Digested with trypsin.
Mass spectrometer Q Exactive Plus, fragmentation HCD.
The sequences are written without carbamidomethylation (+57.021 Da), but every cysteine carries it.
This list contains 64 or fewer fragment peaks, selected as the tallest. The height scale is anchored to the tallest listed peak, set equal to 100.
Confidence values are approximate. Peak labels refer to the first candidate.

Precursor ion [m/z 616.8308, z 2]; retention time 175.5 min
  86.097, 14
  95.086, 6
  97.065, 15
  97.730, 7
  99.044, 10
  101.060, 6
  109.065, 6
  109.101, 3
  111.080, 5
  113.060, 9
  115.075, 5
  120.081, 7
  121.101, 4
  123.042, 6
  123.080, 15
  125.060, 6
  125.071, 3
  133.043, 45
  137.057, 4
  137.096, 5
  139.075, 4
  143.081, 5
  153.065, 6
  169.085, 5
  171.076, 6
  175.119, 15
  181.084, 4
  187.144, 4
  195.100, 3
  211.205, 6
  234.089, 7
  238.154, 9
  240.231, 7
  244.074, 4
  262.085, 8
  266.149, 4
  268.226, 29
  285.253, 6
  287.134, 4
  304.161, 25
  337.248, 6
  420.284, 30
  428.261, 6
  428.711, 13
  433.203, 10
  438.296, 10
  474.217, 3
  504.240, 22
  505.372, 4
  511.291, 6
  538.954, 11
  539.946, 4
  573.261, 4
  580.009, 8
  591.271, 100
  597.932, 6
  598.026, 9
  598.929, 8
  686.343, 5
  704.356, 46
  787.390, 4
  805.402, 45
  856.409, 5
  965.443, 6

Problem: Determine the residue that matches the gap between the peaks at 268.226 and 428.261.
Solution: The match is cysteine (C) with carbamidomethylation: gap 160.035, residue mass 160.031.

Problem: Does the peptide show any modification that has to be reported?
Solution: Yes, the following: myristoylation on the N-terminus.

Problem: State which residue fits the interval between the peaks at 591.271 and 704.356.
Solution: The interval measures 113.085 and matches leucine or isoleucine (L/I), residue mass 113.084.

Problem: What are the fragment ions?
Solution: 175.12 [y1]; 304.16 [y2]; 433.20 [y3]; 504.24 [y4]; 591.27 [y5]; 704.36 [y6]; 805.40 [y7]; 268.23 [b1]; 428.26 [b2]; 287.13 [y2-NH3]; 573.26 [y5-H2O]; 686.34 [y6-H2O]; 787.39 [y7-H2O]; 474.22 [y8-H2O^2+]; 511.29 [b3-H2O]; 240.23 [a1]; 234.09 [int CT-CO]; 244.07 [int CT-H2O]; 262.09 [int CT]; 86.10 [imm L/I]; 133.04 [imm C(cam)]

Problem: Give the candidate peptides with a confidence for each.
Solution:
  [Myristoyl]-GCTLSAEER 0.90

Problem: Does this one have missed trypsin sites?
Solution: Count: 0.

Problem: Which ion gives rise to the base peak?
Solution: The peak at m/z 591.271 is assigned to y5, which represents the last 5 residues (SAEER), charge 1+.